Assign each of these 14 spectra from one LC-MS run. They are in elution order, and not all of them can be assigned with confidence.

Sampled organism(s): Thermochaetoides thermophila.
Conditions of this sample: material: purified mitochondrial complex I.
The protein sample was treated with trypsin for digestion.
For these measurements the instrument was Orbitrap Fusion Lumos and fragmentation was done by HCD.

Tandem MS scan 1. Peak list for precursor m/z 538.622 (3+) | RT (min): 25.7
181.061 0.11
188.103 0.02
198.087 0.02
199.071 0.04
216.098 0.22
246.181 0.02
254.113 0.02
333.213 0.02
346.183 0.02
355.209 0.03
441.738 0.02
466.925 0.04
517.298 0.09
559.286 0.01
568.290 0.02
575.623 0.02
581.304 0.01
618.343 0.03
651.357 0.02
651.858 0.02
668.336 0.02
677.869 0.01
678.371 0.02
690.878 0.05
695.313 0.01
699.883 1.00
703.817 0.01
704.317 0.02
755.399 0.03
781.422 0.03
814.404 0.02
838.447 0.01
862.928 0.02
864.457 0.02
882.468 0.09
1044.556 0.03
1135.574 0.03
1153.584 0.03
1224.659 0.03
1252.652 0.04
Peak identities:
246.181,y2
333.213,y3
517.298,y5
618.343,y6
1044.556,y10
651.357,y12 2+
699.883,y13 2+
466.925,y13 3+
216.098,b2
690.878,y13-H2O 2+
755.399,y14-NH3 2+
198.087,b2-H2O
199.071,b2-NH3
188.103,a2
355.209,internal-PTR
581.304,internal-PTRPE
668.336,internal-PTRPES
651.858,y12 2+ iso1
Peptide: SQPTRPESITPSSVK, 99%
Explained intensity: 73%
Cleavages seen: 7 of 14
Stretches of unproven order: S1-Q2, T4-R5, P6-I9, P11-S12, V14-K15

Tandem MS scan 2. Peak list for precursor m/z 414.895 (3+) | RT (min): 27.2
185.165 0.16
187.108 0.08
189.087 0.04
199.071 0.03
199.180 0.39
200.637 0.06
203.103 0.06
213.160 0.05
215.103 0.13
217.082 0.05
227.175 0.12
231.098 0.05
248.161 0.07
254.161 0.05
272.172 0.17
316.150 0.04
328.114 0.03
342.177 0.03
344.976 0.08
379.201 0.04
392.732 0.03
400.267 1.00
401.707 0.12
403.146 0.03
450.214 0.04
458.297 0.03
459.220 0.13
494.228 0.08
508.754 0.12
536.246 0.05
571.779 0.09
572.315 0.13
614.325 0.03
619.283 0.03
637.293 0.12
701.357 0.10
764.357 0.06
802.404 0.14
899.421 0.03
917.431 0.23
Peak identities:
400.267,y3
200.637,y3 2+
572.315,y5
701.357,y6
802.404,y7
401.707,y7 2+
917.431,y8
459.220,y8 2+
508.754,y9 2+
227.175,b2
342.177,y6-H2O 2+
899.421,y8-H2O
450.214,y8-H2O 2+
199.180,a2
185.165,internal-LV-CO
187.108,internal-VD-CO
189.087,internal-DT-CO
199.071,internal-DT-H2O
203.103,internal-TE-CO
213.160,internal-LV
215.103,internal-VD
217.082,internal-DT
231.098,internal-TE
254.161,internal-PR
316.150,internal-VDT
403.146,internal-DTEG
Peptide: LLVDTEGDPRK, 99%
Explained intensity: 79%
Cleavages seen: 6 of 10
Stretches of unproven order: G7-D8, P9-K11

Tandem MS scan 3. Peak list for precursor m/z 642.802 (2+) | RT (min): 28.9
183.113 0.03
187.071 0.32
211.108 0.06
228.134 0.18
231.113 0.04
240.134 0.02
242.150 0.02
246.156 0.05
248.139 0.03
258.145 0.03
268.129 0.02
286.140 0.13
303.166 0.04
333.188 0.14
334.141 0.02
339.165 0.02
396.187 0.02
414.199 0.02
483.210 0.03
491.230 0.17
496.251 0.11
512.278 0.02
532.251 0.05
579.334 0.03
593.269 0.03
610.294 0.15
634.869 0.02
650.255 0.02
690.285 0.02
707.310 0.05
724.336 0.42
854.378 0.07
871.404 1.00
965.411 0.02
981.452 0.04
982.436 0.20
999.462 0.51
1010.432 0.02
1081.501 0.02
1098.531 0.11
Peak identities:
246.156,y2
333.188,y3
496.251,y4
610.294,y5
724.336,y6
871.404,y7
999.462,y8
1098.531,y9
187.071,b2
286.140,b3
414.199,b4
593.269,y5-NH3
707.310,y6-NH3
854.378,y7-NH3
981.452,y8-H2O
982.436,y8-NH3
491.230,y8-H2O 2+
1081.501,y9-NH3
268.129,b3-H2O
396.187,b4-H2O
258.145,a3
228.134,internal-VQ
Peptide: GEVQFNNYSAR, 99%
Explained intensity: 89%
Cleavages seen: 8 of 10
Stretches of unproven order: G1-E2, A10-R11

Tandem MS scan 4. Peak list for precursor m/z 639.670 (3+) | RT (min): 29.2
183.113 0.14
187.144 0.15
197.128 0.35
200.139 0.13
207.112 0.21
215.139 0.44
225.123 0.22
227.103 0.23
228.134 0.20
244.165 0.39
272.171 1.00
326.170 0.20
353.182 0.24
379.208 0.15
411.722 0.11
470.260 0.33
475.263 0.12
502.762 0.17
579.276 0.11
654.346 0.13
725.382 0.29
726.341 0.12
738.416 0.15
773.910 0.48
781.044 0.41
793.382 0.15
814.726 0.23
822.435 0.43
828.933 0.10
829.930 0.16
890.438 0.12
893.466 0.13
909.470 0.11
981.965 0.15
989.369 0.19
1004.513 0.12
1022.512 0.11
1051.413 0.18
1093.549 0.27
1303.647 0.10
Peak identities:
244.165,y2
470.260,y4
725.382,y7
822.435,y8
411.722,y8 2+
893.466,y9
1022.512,y10
1093.549,y11
773.910,y15 2+
1004.513,y10-H2O
828.933,y16-H2O 2+
225.123,b2-H2O
353.182,b3-H2O
579.276,b5-H2O
215.139,a2
200.139,internal-KA
227.103,internal-PE
326.170,internal-PEV
654.346,internal-PEVKAE
Peptide: EIQPEVKAEAPSPAPEPK, 90%
Explained intensity: 49%
Cleavages seen: 8 of 17
Stretches of unproven order: E1-Q3, P4-K7, S12-A14, P15-E16, P17-K18

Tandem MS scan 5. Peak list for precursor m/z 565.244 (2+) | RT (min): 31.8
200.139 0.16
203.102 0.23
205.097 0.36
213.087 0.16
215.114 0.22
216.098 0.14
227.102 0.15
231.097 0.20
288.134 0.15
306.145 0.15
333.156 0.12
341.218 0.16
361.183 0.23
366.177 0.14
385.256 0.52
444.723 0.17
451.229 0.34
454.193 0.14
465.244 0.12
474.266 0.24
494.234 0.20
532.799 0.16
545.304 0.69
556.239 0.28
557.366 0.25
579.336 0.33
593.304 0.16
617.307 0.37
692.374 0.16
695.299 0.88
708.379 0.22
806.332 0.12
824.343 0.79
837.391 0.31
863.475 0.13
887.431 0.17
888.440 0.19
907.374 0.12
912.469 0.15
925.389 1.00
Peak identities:
451.229,y3
695.299,y5
824.343,y6
925.389,y7
205.097,b2
306.145,b3
806.332,y6-H2O
907.374,y7-H2O
454.193,y7-H2O 2+
288.134,b3-H2O
556.239,precursor-H2O 2+
203.102,internal-TE-CO
213.087,internal-TE-H2O
231.097,internal-TE
Peptide: GFTEEDFER, 99%
Explained intensity: 46%
Cleavages seen: 4 of 8
Stretches of unproven order: G1-F2, E5-D6, F7-R9
Probably co-isolated: RIMTDYGFEGHPLR (3+, m/z 564.62): y3 385.256, y5 579.336, b5 617.307, y6 708.379, b7 837.391, y8 912.469

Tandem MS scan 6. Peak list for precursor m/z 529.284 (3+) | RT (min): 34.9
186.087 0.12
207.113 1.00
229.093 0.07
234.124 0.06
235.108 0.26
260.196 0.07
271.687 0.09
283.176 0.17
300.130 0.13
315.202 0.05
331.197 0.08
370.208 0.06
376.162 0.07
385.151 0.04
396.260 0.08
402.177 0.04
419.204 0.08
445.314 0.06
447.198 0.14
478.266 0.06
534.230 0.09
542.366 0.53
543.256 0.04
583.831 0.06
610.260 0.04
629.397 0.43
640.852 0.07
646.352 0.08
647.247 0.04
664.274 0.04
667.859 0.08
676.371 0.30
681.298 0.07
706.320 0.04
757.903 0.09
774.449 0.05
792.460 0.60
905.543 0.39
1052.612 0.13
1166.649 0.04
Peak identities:
260.196,y2
445.314,y4
542.366,y5
271.687,y5 2+
629.397,y6
315.202,y6 2+
792.460,y7
905.543,y8
1052.612,y9
1166.649,y10
583.831,y10 2+
640.852,y11 2+
676.371,y12 2+
757.903,y13 2+
235.108,b2
534.230,b5
681.298,b6
774.449,y7-H2O
667.859,y12-NH3 2+
402.177,b4-H2O
664.274,b6-NH3
207.113,a2
186.087,internal-AN
229.093,internal-NN
283.176,internal-PGK
300.130,internal-ANN
370.208,internal-SPGK
376.162,internal-NNF
396.260,internal-PGKL
447.198,internal-ANNF
Peptide: AYANNFLYSPGKLK, 99%
Explained intensity: 90%
Cleavages seen: 11 of 13
Stretches of unproven order: G11-K12, L13-K14

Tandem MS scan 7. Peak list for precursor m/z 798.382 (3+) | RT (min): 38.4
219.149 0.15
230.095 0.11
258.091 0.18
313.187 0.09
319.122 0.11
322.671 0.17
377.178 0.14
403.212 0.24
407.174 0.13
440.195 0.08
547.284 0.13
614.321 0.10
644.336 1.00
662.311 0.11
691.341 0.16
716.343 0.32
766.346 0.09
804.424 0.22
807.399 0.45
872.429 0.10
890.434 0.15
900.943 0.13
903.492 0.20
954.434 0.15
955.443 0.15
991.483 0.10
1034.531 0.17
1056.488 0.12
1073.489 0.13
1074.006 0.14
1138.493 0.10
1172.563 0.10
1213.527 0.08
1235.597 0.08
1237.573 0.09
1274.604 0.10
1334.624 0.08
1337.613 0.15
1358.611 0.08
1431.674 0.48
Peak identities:
662.311,y5
1237.573,y10
1334.624,y11
1431.674,y12
716.343,y12 2+
872.429,y15 2+
900.943,y16 2+
1074.006,y18 2+
407.174,b3
219.149,a2
313.187,internal-PSK
Peptide: FVC(cam)WGPSKPPTEMTLTEQER, 90%
Explained intensity: 27%
Cleavages seen: 8 of 19
Stretches of unproven order: F1-V2, P6-K8, T11-L15, T16-R20

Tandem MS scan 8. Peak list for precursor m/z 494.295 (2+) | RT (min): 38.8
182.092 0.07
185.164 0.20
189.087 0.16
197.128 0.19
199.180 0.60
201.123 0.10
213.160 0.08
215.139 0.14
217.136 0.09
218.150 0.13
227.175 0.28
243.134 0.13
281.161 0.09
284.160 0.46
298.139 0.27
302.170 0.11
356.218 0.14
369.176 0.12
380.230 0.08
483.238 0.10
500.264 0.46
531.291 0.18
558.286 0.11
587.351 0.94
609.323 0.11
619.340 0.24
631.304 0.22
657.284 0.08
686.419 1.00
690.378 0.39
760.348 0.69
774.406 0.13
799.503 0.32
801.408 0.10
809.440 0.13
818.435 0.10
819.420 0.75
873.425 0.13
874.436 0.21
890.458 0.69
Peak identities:
587.351,y5
686.419,y6
799.503,y7
189.087,b2
302.170,b3
284.160,b3-H2O
Peptide: STIVGLIER, 90%
Explained intensity: 28%
Cleavages seen: 3 of 8
Stretches of unproven order: S1-T2, G5-R9
Probably co-isolated: ILEMPPMR (2+, m/z 493.76): b2 227.175, b3 356.218, y4 500.264, y5 631.304, y6 760.348, y7 873.425

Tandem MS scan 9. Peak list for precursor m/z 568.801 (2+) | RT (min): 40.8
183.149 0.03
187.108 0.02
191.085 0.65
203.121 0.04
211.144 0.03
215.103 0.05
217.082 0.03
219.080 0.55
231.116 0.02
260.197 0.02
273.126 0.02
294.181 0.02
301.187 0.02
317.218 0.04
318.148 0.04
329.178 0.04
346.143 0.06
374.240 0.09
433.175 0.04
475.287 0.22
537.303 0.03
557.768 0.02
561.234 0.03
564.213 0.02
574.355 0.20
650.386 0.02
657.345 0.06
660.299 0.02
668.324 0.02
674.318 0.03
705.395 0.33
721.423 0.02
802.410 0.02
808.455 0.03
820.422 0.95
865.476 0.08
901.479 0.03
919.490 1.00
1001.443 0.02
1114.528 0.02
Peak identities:
294.181,y2
537.303,y5
650.386,y6
721.423,y7
808.455,y8
865.476,y9
Peptide: GDVGSALGSVFK, 90%
Explained intensity: 4%
Cleavages seen: 6 of 11
Stretches of unproven order: G1-V3, G8-V10, F11-K12
Probably co-isolated: SMVDMVTGGLK (2+, m/z 569.29): b2 219.080, y2 260.197, y3 317.218, b3 318.148, y4 374.240, b4 433.175, y5 475.287, b5 564.213, y6 574.355, y7 705.395, y8 820.422, y9 919.490

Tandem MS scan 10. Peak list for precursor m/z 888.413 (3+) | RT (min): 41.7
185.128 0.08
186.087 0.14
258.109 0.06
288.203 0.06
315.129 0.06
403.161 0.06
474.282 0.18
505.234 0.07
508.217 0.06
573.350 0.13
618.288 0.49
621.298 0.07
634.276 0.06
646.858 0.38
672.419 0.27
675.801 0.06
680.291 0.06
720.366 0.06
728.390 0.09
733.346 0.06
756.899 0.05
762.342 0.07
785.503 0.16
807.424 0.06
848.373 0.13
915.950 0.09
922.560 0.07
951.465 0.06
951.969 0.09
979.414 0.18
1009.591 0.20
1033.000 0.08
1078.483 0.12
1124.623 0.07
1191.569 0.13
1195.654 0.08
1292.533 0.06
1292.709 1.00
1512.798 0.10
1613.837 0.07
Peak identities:
505.234,y5
634.276,y6
733.346,y7
848.373,y8
979.414,y9
1078.483,y10
1191.569,y11
185.128,b2
680.291,b13 2+
Peptide: IAAEGNEDKMADNILVMDVEGTDGR, 90%
Explained intensity: 16%
Cleavages seen: 9 of 24
Stretches of unproven order: I1-A2, A3-N13, G21-R25
Probably co-isolated: GVGQEQYAGC(cam)TGYPADSHIVVWLR (3+, m/z 888.43): y2 288.203, y3 474.282, y4 573.350, y5 672.419, b7 762.342, y6 785.503, y7 922.560, y8 1009.591, y9 1124.623, y10 1195.654, y11 1292.709, y13 1512.798, y14 1613.837

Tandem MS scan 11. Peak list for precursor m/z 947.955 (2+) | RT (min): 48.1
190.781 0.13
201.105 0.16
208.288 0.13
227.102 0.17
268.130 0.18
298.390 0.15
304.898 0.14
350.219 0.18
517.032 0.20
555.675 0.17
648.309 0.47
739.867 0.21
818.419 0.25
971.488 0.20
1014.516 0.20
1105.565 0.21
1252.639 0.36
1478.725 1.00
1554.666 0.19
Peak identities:
648.309,y5
818.419,y7
1105.565,y10
1252.639,y11
1478.725,y13
739.867,y13 2+
268.130,b3-H2O
227.102,internal-PE
Peptide: STPMPEFSSLGIPFNDR, 90%
Explained intensity: 61%
Cleavages seen: 5 of 16
Stretches of unproven order: S1-M4, P5-E6, S8-L10, G11-I12, P13-R17

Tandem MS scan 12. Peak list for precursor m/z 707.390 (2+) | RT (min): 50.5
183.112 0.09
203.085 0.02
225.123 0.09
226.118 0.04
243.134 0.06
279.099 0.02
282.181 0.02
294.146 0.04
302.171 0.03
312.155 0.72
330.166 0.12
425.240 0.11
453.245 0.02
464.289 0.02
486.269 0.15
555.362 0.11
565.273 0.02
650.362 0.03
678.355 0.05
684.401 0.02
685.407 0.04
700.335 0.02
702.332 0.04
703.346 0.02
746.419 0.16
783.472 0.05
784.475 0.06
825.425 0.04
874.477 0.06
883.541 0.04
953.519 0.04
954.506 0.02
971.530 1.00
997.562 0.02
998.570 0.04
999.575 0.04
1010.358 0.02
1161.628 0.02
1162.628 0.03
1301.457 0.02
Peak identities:
464.289,y4
746.419,y7
874.477,y9
971.530,y10
486.269,y10 2+
243.134,b2
330.166,b3
954.506,y10-NH3
225.123,b2-H2O
312.155,b3-H2O
425.240,b4-H2O
302.171,a3
226.118,internal-PGA
453.245,internal-PNAGL
Peptide: (ac)-SLSIPGAPNAGLFK, 90%
Explained intensity: 72%
Cleavages seen: 6 of 13
Stretches of unproven order: S1-L2, G6-A7, P8-A10, G11-K14

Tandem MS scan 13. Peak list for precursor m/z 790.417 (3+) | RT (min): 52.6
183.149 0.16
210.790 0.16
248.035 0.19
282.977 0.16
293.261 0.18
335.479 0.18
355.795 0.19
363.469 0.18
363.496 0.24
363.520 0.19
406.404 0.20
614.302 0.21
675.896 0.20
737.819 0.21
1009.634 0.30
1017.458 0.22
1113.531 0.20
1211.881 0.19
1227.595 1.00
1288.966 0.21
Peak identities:
1017.458,y9
1227.595,y11
614.302,y11 2+
1113.531,y10-NH3
Peptide: EVLVGFDAVIVPLEEQQADAAR, 60%; anything else, 40%

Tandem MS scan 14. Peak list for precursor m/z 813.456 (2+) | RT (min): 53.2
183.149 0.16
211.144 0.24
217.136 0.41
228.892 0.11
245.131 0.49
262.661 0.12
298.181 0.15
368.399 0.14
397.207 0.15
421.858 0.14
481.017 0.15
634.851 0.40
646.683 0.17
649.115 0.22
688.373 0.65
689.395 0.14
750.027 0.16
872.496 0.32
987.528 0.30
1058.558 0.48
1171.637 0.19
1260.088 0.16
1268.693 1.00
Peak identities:
688.373,y8
872.496,y10
987.528,y11
1058.558,y12
1171.637,y13
1268.693,y14
634.851,y14 2+
245.131,b2
217.136,a2
183.149,internal-LP-CO
211.144,internal-LP
397.207,internal-PLAD
Peptide: IMLPLADALGAAVGASR, 90%
Explained intensity: 74%
Cleavages seen: 7 of 16
Stretches of unproven order: I1-M2, A8-L9, G10-R17